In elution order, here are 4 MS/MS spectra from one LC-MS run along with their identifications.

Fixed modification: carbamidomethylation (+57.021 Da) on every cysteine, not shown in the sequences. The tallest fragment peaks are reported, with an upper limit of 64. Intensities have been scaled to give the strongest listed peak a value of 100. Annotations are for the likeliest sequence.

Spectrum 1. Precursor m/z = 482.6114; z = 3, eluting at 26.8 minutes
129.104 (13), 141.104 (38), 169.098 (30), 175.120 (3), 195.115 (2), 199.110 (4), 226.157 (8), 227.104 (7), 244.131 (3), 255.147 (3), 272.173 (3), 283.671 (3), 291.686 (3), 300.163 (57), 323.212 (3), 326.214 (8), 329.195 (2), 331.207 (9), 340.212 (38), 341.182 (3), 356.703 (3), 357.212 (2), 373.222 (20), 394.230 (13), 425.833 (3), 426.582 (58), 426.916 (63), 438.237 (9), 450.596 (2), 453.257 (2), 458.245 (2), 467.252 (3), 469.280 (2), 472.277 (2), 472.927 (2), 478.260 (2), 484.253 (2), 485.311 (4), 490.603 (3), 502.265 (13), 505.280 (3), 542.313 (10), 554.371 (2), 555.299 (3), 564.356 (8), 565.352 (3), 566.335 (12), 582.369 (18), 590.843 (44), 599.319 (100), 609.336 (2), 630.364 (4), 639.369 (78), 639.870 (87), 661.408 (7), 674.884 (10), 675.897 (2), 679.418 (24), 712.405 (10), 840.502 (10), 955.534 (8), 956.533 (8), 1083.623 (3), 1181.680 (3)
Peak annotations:
a2	141.104
b2	169.098
y1	175.120
internal PP	195.115
internal TP	199.110
internal PK	226.157
internal PE	227.104
internal KD	244.131
y2-17	255.147
y2	272.173
y5^2+	300.163
internal PPK	323.212
internal PKD	341.182
y6^2+	356.703
y3	373.222
y10^3+	394.230
y11^3+	426.582
y11^3+ 13C	426.916
internal PPKD	438.237
internal PKDK	469.280
y4-18	484.253
internal KDKL	485.311
y4	502.265
y9^2+	542.313
internal PPKDK	566.335
internal PKDKL	582.369
y10^2+	590.843
y5	599.319
y11-18^2+	630.364
y11^2+	639.369
y11^2+ 13C	639.870
y12^2+	674.884
internal PPKDKL	679.418
y6	712.405
y7	840.502
y8	955.534
y8 13C	956.533
y9	1083.623
Interpretation: PAPPKDKLPETPR
Chance of being right: 0.99
Molecular formula: C65H108N18O19

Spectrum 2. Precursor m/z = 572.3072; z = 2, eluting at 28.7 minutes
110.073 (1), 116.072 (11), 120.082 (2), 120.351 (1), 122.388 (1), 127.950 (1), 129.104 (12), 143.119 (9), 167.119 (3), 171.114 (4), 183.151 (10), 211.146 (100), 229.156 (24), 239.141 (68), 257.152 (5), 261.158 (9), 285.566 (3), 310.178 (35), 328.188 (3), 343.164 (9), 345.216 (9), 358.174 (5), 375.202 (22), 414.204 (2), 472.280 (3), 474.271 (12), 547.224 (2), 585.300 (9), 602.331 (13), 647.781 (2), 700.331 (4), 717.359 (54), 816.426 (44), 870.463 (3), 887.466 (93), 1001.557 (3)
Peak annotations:
a1	116.072
y1-18	129.104
internal AV-28	143.119
internal AV	171.114
a2	229.156
b2-18	239.141
b2	257.152
y3	261.158
b3-18	310.178
b3	328.188
internal VDQ	343.164
y4-17	358.174
y4	375.202
internal AVDQ	414.204
y5	474.271
y6-17	585.300
y6	602.331
y7-17	700.331
y7	717.359
y8	816.426
y9	887.466
Interpretation: [+42.0106]-TLAVDQVNGGK
Chance of being right: 0.99
Molecular formula: C48H82N14O18

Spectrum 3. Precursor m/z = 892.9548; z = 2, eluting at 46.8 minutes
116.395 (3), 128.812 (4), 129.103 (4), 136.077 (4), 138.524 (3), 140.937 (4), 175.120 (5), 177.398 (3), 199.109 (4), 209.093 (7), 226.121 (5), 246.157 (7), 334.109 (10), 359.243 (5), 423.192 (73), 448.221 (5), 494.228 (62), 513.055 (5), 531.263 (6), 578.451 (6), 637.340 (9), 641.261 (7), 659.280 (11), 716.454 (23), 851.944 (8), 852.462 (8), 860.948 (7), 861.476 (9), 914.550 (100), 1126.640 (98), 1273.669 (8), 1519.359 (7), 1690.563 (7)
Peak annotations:
y1	175.120
a2	199.109
b2-18	209.093
y2	246.157
internal DAM[+15.9949]	334.109
y3	359.243
b4-18	423.192
b5-18	494.228
y11^2+	637.340
b6-18	641.261
b6	659.280
y6	716.454
y8	914.550
y10	1126.640
y11	1273.669
Interpretation: EPVDAM[+15.9949]PDPTPFLLAR
Chance of being right: 0.90
Molecular formula: C80H125N19O25S

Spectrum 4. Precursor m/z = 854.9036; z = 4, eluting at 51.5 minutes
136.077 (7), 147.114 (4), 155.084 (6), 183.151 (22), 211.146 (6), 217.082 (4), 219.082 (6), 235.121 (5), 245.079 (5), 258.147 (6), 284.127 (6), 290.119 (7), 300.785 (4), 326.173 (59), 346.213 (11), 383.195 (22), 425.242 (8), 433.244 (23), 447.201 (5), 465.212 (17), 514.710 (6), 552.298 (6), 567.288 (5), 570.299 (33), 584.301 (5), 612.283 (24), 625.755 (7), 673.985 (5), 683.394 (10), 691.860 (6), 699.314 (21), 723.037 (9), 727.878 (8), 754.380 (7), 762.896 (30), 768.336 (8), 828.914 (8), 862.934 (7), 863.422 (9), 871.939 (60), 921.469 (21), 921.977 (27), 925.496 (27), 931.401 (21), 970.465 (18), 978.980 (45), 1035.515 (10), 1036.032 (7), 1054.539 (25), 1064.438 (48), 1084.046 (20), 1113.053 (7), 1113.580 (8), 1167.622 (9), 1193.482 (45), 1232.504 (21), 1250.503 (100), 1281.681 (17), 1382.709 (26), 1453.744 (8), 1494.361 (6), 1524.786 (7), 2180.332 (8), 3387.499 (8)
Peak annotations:
immonium Y	136.077
y1	147.114
internal GP	155.084
internal PL-28	183.151
internal PL	211.146
internal DE-28	217.082
internal SM	219.082
internal PH	235.121
internal DE	245.079
y2-17	258.147
internal EGP	284.127
internal SMA	290.119
internal PLD	326.173
y3	346.213
internal GPLD	383.195
internal PLDV	425.242
y4	433.244
b4-18	447.201
b4	465.212
y5-18	552.298
y5	570.299
b5	612.283
b11^2+	625.755
y6	683.394
y12^2+	691.860
b6	699.314
y20^3+	723.037
y14-17^2+	754.380
y14^2+	762.896
b7-18	768.336
y16-18^2+	862.934
y16-17^2+	863.422
y16^2+	871.939
y17^2+	921.469
y17^2+ 13C	921.977
y8	925.496
b8-18	931.401
y18-17^2+	970.465
y18^2+	978.980
y19^2+	1035.515
y9	1054.539
b9	1064.438
y20^2+	1084.046
y10	1167.622
b10	1193.482
b11-18	1232.504
b11	1250.503
y12	1382.709
y13	1453.744
y14	1524.786
Interpretation: [+42.0106]-TSPHFSSYDEGPLDVSMAATNLENQLHSAQK
Chance of being right: 0.99
Molecular formula: C146H222N40O53S

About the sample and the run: The biological material was derived from Homo sapiens. Protein digestion was performed with trypsin. Dissociation method: HCD.